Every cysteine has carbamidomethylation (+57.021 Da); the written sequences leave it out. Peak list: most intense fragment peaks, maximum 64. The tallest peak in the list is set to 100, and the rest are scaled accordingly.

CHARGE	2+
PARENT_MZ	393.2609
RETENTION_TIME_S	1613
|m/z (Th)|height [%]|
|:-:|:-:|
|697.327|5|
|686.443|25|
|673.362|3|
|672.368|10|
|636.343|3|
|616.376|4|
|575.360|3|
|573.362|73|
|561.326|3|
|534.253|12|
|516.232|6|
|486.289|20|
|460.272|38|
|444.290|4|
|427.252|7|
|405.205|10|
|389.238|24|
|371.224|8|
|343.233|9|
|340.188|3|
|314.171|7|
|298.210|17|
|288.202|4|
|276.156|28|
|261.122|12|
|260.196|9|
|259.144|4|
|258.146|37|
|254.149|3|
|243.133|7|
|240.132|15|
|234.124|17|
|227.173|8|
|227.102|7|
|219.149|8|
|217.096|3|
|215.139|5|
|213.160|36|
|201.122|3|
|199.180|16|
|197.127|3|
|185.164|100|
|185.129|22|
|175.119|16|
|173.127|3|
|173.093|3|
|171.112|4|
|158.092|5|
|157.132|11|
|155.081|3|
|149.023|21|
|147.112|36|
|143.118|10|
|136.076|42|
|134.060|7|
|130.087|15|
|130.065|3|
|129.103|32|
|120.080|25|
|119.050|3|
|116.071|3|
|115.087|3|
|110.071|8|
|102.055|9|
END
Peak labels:
- 147.11: y1
- 276.16: y2
- 389.24: y3
- 460.27: y4
- 573.36: y5
- 686.44: y6
- 213.16: b2
- 129.10: y1-H2O
- 130.09: y1-NH3
- 258.15: y2-H2O
- 371.22: y3-H2O
- 185.16: a2
- 157.13: internal-IA-CO
- 185.13: internal-IA
- 199.18: internal-LI-CO
- 215.14: internal-IE-CO
- 227.17: internal-LI
- 243.13: internal-IE
- 298.21: internal-LIA
- 314.17: internal-AIE
- 427.25: internal-IAIE
- 102.06: immonium E
Best candidate: VLIAIEK
Probability correct: 98%
Mods: none | Elemental formula: C37H68N8O10 | Monoisotopic mass: 784.5058 Da | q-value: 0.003 | Precursor neutral mass: 784.507 Da | Order not shown by the fragments: none

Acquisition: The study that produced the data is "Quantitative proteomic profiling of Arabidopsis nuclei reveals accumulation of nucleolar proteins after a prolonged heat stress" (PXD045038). Sample species: Arabidopsis thaliana. The study asks how heat stress changes the nuclear proteome of Arabidopsis seedlings. Nuclei were isolated from 15-day-old Col-0 seedlings at 22 °C, after 37 °C for 4 h or 24 h, and after 24 h recovery at 22 °C, with three biological replicates each, and analysed by label-free quantification. Sample details: strain: Col-0; material: seedling nuclei; time: 15-day-old seedlings; medium: MS medium with 1% sucrose; extract: nuclear protein extract. Digestion: trypsin. Instrument: Q Exactive Plus.